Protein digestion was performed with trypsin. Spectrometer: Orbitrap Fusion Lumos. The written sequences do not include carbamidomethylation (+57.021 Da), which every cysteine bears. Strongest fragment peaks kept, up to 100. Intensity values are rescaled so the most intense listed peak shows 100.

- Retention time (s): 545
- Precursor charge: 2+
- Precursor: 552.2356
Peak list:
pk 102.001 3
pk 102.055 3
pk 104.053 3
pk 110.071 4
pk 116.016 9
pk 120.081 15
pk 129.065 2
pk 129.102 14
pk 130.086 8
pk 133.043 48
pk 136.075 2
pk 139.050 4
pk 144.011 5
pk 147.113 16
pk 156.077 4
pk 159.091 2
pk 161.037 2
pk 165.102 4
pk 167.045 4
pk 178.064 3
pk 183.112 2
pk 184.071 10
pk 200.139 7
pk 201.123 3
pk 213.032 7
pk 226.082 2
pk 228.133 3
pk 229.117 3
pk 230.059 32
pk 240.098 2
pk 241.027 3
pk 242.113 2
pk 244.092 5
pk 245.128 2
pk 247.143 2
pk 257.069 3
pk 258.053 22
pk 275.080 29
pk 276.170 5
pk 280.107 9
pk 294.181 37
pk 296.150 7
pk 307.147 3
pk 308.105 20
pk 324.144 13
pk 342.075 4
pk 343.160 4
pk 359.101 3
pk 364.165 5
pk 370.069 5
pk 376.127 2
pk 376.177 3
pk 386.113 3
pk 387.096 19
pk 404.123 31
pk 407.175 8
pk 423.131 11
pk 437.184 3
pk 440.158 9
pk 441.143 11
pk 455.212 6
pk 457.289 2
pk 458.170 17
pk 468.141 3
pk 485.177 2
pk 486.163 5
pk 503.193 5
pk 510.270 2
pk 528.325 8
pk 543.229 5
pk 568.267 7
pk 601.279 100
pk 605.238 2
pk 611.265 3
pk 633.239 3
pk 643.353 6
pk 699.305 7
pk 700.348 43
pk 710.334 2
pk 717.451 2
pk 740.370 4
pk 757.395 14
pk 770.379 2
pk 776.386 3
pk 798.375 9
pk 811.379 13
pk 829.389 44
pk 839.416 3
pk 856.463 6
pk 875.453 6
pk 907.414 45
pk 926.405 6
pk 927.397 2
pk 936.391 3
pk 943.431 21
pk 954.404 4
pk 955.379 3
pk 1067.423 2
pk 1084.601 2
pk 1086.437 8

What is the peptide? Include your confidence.
CNEVFCFK (firm)

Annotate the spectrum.
Imm-E (102.055); Imm-F (120.081); y1-H2O+ (129.102); y1-NH3+ (130.086); a1+ (133.043); y1+ (147.113); int(EV-CO) (201.123); int(NE-H2O) (226.082); int(EV) (229.117); int(NE) (244.092); int(VF) (247.143); b2-H2O+ (257.069); b2-NH3+ (258.053); b2+ (275.080); y2-H2O+ (276.170); y2+ (294.181); int(FC) (308.105); int(NEV) (343.160); a3+ (376.127); b3-H2O+ (386.113); b3-NH3+ (387.096); b3+ (404.123); int(VFC) (407.175); y3-NH3+ (437.184); b4-H2O+ (485.177); b4-NH3+ (486.163); b4+ (503.193); precursor-H2O++ (543.229); y4+ (601.279); y5+ (700.348); y6-H2O+ (811.379); y6+ (829.389); y7-NH3+ (926.405); y7+ (943.431)

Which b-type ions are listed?
b2, b3 and b4.

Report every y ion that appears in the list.
y1, y2, y4, y5, y6 and y7.